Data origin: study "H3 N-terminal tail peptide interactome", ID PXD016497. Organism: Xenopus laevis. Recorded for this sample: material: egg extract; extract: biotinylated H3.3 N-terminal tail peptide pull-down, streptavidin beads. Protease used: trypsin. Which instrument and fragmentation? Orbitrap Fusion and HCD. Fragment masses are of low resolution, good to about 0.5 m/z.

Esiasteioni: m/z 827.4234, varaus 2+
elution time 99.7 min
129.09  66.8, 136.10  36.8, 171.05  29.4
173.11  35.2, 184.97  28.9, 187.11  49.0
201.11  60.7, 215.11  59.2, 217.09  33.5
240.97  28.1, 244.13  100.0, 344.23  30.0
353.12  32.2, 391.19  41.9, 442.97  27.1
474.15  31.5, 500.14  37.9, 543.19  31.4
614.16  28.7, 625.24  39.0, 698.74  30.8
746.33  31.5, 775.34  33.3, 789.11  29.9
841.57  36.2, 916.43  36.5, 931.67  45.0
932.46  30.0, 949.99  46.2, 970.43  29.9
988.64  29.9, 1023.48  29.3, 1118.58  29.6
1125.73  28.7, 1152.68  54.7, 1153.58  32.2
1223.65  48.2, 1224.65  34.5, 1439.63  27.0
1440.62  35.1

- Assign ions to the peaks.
  244.13 = y_2; 391.19 = y_3; 625.24 = y_5; 1023.48 = y_9; 1152.68 = y_10; 1223.65 = y_11; 1439.63 = y_13; 215.11 = b_2; 746.33 = b_7; 129.09 = y_1-H2O; 614.16 = b_6-NH3; 187.11 = a_2; 1153.58 = y_10 13C; 1224.65 = y_11 13C

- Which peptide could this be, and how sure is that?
  ITSEAEDLVASFFPK
ID confidence: 99%

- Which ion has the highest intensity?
  That peak, m/z 244.13, is y_2: the last 2 residues (PK), charge 1+.

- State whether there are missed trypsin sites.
  Missed sites: 0.